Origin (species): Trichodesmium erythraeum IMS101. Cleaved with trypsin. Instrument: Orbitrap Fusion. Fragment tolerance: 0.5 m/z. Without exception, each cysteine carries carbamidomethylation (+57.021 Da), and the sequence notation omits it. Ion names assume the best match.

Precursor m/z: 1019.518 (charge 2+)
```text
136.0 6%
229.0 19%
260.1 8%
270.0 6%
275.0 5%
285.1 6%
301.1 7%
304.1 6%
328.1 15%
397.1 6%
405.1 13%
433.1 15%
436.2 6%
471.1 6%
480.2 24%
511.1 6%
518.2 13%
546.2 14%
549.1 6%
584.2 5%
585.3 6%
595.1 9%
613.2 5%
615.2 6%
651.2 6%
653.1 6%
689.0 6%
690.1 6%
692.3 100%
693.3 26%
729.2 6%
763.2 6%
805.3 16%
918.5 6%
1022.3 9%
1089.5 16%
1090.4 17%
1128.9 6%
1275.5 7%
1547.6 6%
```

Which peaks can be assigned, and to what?
* 260.1 = y2
* 480.2 = y4
* 595.1 = y5
* 692.3 = y6
* 805.3 = y7
* 918.5 = y8
* 1089.5 = y10
* 1275.5 = y11
* 1547.6 = y14
* 229.0 = b2
* 328.1 = b3
* 763.2 = b7
* 405.1 = y3-H2O
* 136.0 = immonium Y
* 693.3 = y6 M+1

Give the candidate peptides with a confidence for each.
IDVYGTNWGNLLPDGYLK
Match probability: 0.99
Runners-up: none close

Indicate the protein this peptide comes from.
Glycosyl transferase, family 2 (Tery_1492, Q115P5), residues 1587 to 1604.

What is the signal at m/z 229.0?
Identity of m/z 229.0: b2 - the first 2 residues (ID), charge 1+.